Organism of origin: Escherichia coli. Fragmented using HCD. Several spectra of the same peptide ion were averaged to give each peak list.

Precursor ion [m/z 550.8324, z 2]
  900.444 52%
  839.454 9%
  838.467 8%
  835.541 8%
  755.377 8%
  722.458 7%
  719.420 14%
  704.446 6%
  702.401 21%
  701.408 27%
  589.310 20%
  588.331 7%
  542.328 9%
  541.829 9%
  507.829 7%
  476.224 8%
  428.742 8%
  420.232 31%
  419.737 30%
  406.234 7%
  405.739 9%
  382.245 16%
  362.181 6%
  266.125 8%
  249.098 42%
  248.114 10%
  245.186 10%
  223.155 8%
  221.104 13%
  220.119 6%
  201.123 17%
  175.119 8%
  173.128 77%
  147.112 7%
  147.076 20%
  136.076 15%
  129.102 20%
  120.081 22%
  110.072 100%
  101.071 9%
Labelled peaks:
| m/z | ion |
|---|---|
| 245.186 | y2 |
| 382.245 | y3 |
| 722.458 | y6 |
| 835.541 | y7 |
| 266.125 | b2 |
| 719.420 | b6 |
| 428.742 | b7++ |
| 248.114 | b2-H2O |
| 249.098 | b2-NH3 |
| 362.181 | b3-NH3 |
| 476.224 | b4-NH3 |
| 588.331 | b5-H2O |
| 589.310 | b5-NH3 |
| 701.408 | b6-H2O |
| 702.401 | b6-NH3 |
| 838.467 | b7-H2O |
| 839.454 | b7-NH3 |
| 419.737 | b7-H2O++ |
| 420.232 | b7-NH3++ |
| 101.071 | a1 |
| 541.829 | prec-H2O++ |
| 110.072 | immonium H |
| 542.328 | prec-H2O++ 13C |
Candidate peptides:
#1 QHLNLLHIL | confident, 99%
Modifications: none
Formula: C51H85N15O12
Calculated mass: 1099.6502 Da
Cleavages seen: 4 of 8
From protein: Maltodextrin phosphorylase (malP, P00490)
Residues: 542-550